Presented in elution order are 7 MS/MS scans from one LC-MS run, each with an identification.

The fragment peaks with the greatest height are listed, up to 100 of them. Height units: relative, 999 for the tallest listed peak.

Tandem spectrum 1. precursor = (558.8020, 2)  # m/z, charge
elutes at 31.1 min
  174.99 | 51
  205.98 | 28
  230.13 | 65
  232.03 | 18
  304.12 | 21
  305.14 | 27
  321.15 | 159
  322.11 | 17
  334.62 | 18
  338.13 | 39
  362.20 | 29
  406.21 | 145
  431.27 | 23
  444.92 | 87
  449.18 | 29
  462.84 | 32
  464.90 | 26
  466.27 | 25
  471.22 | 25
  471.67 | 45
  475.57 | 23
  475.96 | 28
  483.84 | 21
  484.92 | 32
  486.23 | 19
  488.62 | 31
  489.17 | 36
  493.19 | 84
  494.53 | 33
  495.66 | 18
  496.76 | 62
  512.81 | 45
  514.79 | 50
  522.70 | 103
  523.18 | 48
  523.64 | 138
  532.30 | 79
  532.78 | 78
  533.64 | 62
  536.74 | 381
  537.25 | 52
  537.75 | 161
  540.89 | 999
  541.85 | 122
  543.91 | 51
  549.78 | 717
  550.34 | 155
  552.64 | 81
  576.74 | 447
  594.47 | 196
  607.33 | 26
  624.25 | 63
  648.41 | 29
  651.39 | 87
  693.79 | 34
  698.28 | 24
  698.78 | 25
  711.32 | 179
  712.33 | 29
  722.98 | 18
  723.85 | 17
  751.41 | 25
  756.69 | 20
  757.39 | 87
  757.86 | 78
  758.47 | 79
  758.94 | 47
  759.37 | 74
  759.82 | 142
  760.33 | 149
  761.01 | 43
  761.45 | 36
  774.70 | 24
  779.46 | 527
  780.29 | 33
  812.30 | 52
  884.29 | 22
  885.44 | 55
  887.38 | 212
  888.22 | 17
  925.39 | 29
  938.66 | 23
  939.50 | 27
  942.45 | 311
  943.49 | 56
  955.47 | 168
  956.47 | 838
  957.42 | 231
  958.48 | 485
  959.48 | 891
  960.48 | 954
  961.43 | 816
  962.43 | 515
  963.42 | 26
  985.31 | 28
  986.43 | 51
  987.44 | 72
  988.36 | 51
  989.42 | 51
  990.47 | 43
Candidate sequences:
1. [TMTpro]-TSTGQYR (confidence 0.99)
Annotated peaks: 321.15 is y2-NH3; 338.13 is y2; 406.21 is b1; 449.18 is y3-NH3; 466.27 is y3; 493.19 is b2; 523.18 is y4; 549.78 is parent-H2O 2+; 594.47 is b3; 607.33 is y5-NH3; 624.25 is y5; 651.39 is b4; 711.32 is y6; 712.33 is y6 isotope; 751.41 is a5; 779.46 is b5; 780.29 is b5 isotope; 925.39 is b6-NH3; 942.45 is b6; 943.49 is b6 isotope

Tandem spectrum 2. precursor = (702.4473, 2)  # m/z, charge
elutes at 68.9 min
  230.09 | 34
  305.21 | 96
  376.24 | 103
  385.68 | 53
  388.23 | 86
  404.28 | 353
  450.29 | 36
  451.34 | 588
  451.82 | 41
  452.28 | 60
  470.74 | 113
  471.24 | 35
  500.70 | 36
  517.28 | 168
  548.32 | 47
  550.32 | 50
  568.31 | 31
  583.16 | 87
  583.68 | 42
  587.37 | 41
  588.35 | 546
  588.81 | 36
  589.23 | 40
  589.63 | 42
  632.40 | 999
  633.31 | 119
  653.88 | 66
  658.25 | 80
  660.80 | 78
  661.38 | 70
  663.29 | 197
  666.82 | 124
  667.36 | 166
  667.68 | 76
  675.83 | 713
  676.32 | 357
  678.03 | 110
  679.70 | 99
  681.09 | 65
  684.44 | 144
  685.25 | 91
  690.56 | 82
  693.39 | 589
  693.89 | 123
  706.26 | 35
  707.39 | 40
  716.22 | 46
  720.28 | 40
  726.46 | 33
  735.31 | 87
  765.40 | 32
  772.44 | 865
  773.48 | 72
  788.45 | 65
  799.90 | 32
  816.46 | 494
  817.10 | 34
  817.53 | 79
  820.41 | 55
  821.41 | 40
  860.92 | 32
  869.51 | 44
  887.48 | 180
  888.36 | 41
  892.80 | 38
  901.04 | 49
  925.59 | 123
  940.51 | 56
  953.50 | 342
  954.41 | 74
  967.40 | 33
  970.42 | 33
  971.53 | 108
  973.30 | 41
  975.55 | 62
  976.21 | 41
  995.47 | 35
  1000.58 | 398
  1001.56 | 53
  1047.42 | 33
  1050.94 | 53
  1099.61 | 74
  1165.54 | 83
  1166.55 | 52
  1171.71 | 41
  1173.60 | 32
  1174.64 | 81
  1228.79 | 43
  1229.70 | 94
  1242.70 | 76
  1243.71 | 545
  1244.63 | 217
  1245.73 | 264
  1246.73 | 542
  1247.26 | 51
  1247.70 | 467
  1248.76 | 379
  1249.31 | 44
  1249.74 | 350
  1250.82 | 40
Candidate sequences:
1. [TMTpro]-VLDALHK[TMTpro] (confidence 0.98)
Annotated peaks: 376.24 is a1; 404.28 is b1; 451.34 is y1; 517.28 is b2; 588.35 is y2; 632.40 is b3; 633.31 is b3 isotope; 684.44 is y3-NH3; 693.39 is parent-H2O 2+; 772.44 is y4; 773.48 is y4 isotope; 788.45 is a5; 816.46 is b5; 869.51 is y5-H2O; 887.48 is y5; 888.36 is y5 isotope; 953.50 is b6; 954.41 is b6 isotope; 1000.58 is y6; 1001.56 is y6 isotope

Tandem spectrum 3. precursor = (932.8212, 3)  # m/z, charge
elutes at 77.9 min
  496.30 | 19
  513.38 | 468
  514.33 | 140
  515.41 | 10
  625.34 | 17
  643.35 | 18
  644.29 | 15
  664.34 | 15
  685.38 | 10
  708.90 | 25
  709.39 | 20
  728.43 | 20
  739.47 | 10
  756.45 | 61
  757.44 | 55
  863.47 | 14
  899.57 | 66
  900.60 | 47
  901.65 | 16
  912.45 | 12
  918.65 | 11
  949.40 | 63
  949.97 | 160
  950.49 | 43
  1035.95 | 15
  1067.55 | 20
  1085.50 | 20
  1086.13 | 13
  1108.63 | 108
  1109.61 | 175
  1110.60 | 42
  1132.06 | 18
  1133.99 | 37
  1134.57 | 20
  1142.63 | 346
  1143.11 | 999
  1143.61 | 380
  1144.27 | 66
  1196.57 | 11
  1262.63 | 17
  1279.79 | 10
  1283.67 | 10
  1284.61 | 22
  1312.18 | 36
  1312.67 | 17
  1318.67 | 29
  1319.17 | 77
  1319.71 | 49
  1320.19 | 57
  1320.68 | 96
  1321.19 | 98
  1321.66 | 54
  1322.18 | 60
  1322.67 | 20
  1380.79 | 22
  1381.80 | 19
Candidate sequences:
1. [TMTpro]-TEEFTSGGFRPVIGDATVDPAAVR (confidence 0.99)
Annotated peaks: 513.38 is y5; 514.33 is y5 isotope; 708.90 is b10 2+; 949.97 is b15 2+; 1142.63 is b19 2+; 1380.79 is y14; 1381.80 is y14 isotope

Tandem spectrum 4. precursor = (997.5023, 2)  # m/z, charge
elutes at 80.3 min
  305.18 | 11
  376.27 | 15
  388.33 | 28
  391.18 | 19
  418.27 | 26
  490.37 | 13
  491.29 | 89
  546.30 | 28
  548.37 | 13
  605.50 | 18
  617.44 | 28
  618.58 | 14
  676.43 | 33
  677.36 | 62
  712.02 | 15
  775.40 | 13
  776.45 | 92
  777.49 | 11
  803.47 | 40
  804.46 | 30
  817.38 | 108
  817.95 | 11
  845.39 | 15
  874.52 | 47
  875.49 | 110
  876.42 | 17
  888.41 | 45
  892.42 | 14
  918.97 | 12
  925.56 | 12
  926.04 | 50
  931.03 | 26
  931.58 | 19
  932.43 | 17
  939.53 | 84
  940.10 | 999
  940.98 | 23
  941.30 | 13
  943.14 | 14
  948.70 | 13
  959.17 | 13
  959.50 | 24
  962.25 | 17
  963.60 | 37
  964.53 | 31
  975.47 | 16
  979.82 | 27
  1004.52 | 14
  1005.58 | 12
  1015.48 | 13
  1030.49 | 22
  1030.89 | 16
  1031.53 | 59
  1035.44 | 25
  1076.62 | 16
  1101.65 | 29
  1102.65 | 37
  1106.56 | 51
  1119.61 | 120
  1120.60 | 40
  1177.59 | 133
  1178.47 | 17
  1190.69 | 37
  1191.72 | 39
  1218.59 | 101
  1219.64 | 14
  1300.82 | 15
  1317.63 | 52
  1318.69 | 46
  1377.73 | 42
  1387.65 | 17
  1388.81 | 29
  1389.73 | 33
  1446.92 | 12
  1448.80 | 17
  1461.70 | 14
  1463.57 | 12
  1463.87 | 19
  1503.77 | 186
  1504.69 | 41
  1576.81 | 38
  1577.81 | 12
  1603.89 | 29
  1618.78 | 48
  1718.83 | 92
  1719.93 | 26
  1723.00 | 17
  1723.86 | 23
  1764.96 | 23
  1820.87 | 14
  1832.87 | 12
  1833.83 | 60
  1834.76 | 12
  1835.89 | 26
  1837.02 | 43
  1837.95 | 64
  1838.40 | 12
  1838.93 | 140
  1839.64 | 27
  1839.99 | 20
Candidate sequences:
1. [TMTpro]-ADWVVC[Carbamidomethyl]AAPLTDDTR (confidence 0.99)
Annotated peaks: 391.18 is y3; 491.29 is b2; 677.36 is b3; 776.45 is b4; 777.49 is b4 isotope; 817.38 is y7; 875.49 is b5; 876.42 is b5 isotope; 888.41 is y8; 959.50 is y9; 1035.44 is b6; 1101.65 is y10-H2O; 1106.56 is b7; 1119.61 is y10; 1120.60 is y10 isotope; 1177.59 is b8; 1178.47 is b8 isotope; 1218.59 is y11; 1219.64 is y11 isotope; 1317.63 is y12; 1318.69 is y12 isotope; 1503.77 is y13; 1504.69 is y13 isotope; 1603.89 is b12; 1618.78 is y14; 1718.83 is b13; 1719.93 is b13 isotope

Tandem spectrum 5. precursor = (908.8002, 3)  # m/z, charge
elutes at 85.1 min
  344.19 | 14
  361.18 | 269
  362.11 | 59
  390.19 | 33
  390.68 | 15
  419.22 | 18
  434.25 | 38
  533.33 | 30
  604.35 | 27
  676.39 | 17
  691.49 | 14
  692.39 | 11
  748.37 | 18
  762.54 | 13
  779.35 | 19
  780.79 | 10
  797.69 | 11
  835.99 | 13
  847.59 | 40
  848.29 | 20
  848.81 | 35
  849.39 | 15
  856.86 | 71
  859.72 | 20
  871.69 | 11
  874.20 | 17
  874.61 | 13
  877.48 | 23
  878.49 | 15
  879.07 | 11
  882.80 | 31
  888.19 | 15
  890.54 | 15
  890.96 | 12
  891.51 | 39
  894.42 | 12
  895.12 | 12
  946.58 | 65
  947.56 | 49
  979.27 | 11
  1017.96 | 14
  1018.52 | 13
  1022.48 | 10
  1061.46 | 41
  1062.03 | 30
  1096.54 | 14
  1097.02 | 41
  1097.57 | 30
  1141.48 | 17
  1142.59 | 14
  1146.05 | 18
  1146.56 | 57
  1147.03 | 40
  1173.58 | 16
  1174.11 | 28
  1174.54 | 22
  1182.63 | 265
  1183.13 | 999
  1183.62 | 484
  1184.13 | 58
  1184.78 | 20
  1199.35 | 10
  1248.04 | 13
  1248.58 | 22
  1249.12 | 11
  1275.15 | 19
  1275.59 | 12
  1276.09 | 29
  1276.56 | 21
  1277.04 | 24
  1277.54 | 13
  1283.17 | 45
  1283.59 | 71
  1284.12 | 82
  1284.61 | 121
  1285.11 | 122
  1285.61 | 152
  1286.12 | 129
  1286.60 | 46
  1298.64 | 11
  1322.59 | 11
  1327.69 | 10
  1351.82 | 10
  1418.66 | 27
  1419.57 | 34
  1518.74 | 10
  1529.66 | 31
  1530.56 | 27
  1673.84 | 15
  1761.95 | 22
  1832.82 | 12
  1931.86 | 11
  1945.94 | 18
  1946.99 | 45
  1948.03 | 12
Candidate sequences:
1. [TMTpro]-EVASGVVPSALASAESADRFDWR (confidence 0.99)
Annotated peaks: 361.18 is y2; 362.11 is y2 isotope; 390.19 is y5 2+; 434.25 is b1; 533.33 is b2; 604.35 is b3; 847.59 is b6; 877.48 is y6-NH3; 878.49 is y6-NH3 isotope; 946.58 is b7; 1182.63 is b21 2+; 1183.62 is b10-H2O

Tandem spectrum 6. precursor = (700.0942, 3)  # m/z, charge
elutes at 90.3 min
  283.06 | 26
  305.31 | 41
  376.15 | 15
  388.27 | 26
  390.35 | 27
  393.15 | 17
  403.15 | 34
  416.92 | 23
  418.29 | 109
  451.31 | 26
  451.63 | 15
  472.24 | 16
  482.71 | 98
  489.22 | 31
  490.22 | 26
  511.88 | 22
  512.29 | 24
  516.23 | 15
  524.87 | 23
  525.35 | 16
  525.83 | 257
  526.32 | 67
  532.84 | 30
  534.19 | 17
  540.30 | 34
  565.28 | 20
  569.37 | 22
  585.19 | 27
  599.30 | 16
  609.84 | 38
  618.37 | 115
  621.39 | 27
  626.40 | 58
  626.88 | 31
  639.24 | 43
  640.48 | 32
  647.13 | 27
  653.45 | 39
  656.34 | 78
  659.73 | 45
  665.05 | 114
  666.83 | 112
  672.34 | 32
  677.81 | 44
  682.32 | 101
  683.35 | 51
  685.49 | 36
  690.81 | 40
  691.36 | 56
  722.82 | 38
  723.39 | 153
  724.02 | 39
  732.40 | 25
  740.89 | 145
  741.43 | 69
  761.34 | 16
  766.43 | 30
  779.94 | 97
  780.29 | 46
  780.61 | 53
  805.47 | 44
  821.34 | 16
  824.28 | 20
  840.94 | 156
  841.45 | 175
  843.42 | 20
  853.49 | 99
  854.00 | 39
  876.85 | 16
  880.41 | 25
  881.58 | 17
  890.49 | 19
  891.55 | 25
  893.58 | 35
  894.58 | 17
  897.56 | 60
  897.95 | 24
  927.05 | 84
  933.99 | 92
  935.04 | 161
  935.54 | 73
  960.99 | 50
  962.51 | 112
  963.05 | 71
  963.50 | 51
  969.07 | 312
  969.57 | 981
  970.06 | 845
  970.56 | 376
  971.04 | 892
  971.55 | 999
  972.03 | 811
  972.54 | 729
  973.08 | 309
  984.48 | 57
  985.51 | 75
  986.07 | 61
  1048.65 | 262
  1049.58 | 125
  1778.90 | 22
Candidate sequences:
1. [TMTpro]-LAEK[TMTpro]PANLLFFAR (confidence 0.90)
Annotated peaks: 390.35 is a1; 418.29 is b1; 489.22 is b2; 524.87 is y9 2+; 525.83 is b4 2+; 540.30 is y4; 609.84 is b6 2+; 618.37 is b3; 653.45 is y5; 666.83 is b7 2+; 723.39 is b8 2+; 740.89 is y10 2+; 766.43 is y6; 779.94 is b9 2+; 805.47 is y11 2+; 841.45 is y12 2+; 853.49 is b10 2+; 880.41 is y7; 881.58 is y7 isotope; 927.05 is b11 2+; 962.51 is b12 2+; 1048.65 is y9; 1049.58 is y9 isotope

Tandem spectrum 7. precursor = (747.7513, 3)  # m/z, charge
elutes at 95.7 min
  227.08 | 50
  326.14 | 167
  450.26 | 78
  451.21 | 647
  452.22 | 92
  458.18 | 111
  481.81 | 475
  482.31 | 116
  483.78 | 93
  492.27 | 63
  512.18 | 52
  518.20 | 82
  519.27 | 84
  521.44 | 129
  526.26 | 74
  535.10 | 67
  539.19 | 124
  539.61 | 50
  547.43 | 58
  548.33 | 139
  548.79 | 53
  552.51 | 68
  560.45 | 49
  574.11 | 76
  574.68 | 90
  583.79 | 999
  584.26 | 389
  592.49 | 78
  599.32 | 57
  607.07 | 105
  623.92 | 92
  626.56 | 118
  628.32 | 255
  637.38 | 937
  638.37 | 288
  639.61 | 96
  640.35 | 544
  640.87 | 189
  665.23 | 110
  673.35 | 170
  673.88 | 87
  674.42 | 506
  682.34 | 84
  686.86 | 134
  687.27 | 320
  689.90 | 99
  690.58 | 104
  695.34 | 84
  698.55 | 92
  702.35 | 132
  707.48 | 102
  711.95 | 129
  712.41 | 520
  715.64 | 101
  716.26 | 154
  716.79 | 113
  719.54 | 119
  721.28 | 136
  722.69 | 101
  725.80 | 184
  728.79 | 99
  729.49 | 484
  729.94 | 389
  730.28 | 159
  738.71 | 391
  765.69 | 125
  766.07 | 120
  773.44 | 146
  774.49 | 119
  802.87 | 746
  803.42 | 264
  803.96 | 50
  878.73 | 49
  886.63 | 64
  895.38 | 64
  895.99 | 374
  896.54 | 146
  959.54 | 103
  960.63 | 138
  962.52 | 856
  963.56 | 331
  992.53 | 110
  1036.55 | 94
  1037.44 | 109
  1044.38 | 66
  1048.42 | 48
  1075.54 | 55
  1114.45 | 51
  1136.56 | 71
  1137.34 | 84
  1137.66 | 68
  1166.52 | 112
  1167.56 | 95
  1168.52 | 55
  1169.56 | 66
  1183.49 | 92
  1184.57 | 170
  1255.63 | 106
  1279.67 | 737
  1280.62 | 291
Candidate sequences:
1. [TMTpro]-FDLANTEALPEVWK[TMTpro] (confidence 0.99)
Annotated peaks: 451.21 is y1; 481.81 is y5 2+; 539.19 is a2 or b7-H2O 2+; 548.33 is b7 2+; 574.11 is y7 2+; 583.79 is b8 2+; 637.38 is y2; 640.35 is b9 2+; 802.87 is b12 2+; 886.63 is y13-H2O 2+; 895.38 is y13 2+; 962.52 is y5; 963.56 is y5 isotope; 1075.54 is y6; 1166.52 is b8; 1167.56 is b8 isotope; 1279.67 is b9; 1280.62 is b9 isotope

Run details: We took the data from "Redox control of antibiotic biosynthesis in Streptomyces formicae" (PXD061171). The sample analysed here came from Streptomyces formicae. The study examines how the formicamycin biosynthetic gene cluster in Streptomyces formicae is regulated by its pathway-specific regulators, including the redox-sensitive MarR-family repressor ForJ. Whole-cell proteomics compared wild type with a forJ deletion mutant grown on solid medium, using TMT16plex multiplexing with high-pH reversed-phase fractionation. The sample: material: whole-cell biomass; medium: SFM agar; time: 5 days growth. Peptides were generated by digestion with trypsin. Instrument and fragmentation method: Orbitrap Eclipse, CID. The fragment scans are low resolution (about ±0.5 m/z).